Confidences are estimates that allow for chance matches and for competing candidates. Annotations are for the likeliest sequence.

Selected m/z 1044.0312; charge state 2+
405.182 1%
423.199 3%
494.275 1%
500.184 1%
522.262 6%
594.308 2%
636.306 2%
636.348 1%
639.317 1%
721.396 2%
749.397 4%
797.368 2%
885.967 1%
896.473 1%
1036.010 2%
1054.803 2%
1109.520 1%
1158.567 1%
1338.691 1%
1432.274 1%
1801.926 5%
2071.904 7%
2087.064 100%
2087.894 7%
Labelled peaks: y5 = 636.35, y11 = 1338.69, y15 = 1801.93, b4 = 423.20, b5 +V = 522.26, b6 +N = 636.31, b7 +L = 749.40, b8 +F = 896.47, b4-18 = 405.18, b10-17 = 1109.52, a5 = 494.28, a7 = 721.40, prec = 2087.06
Candidate sequences:
  N(deam)AVHVNLFETPVEAQYVR, probability 0.80
Neutral mass: 2086.048 Da

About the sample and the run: This one is from Homo sapiens. Tissue ground in liquid nitrogen, lysed in Triton X-100 buffer with protease inhibitors, acetone precipitated, trypsin digested, reduced and alkylated, desalted on Strata X SPE; Khib peptide enrichment for the modification analysis; timsTOF Pro LC-MS/MS. Digestion of the proteins employed trypsin. The measurements were made on timsTOF Pro. Charge deconvolution was applied to those fragments whose charge was readable.